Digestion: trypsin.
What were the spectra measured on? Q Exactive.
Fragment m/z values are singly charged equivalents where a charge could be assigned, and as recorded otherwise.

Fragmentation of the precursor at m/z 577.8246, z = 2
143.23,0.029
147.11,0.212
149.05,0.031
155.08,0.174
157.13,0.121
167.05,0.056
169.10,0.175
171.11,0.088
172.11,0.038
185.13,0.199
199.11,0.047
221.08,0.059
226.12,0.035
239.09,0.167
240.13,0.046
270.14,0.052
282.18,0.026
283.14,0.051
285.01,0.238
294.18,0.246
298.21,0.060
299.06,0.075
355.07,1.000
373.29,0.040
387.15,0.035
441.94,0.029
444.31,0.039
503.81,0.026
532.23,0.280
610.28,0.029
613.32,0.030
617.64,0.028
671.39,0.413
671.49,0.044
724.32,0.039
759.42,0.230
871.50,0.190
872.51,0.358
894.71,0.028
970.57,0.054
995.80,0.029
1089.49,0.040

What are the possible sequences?
#1 GPQIDAEALLK [99%]

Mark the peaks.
[(147.11, "y1"), (155.08, "b2"), (283.14, "b3"), (298.21, "int(ALL)"), (373.29, "y3"), (387.15, "int(DAEA)"), (759.42, "y7"), (872.51, "y8")]

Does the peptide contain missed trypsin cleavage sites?
No site was missed.

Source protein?
N-alpha-acetyltransferase 16, NatA auxiliary subunit (hpo-29, Q8WTL6), residues 634 to 644.

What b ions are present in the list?
b2 and b3.

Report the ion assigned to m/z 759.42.
m/z 759.42 is labelled y7, which refers to the last 7 residues (DAEALLK), charge 1+.